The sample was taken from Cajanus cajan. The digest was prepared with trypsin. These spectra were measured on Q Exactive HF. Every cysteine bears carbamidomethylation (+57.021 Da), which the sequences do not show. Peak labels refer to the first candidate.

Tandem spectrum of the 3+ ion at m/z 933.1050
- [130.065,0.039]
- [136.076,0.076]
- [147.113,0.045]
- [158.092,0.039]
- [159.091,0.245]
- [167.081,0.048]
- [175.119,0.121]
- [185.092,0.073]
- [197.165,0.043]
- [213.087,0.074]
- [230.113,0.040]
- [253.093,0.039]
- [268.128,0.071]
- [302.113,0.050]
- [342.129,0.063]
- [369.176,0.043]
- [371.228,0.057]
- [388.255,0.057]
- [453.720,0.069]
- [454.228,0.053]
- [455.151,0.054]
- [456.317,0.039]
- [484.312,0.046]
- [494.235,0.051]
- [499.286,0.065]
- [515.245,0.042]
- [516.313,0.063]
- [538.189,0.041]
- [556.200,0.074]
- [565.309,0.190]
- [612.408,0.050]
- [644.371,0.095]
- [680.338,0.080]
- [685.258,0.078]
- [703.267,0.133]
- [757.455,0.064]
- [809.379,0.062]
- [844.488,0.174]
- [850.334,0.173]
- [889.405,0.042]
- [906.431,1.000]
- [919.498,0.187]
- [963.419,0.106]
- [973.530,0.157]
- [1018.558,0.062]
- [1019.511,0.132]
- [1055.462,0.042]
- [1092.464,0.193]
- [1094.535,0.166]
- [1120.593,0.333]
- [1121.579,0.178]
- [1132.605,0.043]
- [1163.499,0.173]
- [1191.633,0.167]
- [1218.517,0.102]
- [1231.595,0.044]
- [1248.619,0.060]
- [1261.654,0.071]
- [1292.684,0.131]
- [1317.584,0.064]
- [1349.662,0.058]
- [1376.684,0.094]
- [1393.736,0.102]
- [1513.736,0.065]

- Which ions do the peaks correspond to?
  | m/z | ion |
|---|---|
| 175.119 | y1 |
| 565.309 | y4 |
| 680.338 | y5 |
| 809.379 | y6 |
| 906.431 | y7 |
| 453.720 | y7++ |
| 1019.511 | y8 |
| 1248.619 | y10 |
| 1349.662 | y11 |
| 455.151 | b4 |
| 556.200 | b5 |
| 703.267 | b6 |
| 850.334 | b7 |
| 963.419 | b8 |
| 1092.464 | b9 |
| 1163.499 | b10 |
| 158.092 | y1-NH3 |
| 889.405 | y7-NH3 |
| 1231.595 | y10-NH3 |
| 538.189 | b5-H2O |
| 685.258 | b6-H2O |
| 167.081 | PS-H2O internal |
| 185.092 | PS internal |
| 230.113 | TQ internal |
| 253.093 | HD internal |
| 342.129 | PED internal |
| 515.245 | PSTTQ internal |
| 136.076 | Y immonium |

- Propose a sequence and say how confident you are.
  DSHDTFFLEAPSTTQTLPEDYVQR - confident, 99%
Apparently also in the isolation window: KIELKPGFLMEHDENVGAVVVGFDR [z=3] - b3 371.228, b4 484.312, y4 494.235, b5 612.408, y9 919.498, y11 1132.605, y12 1261.654, y13 1376.684, y14 1513.736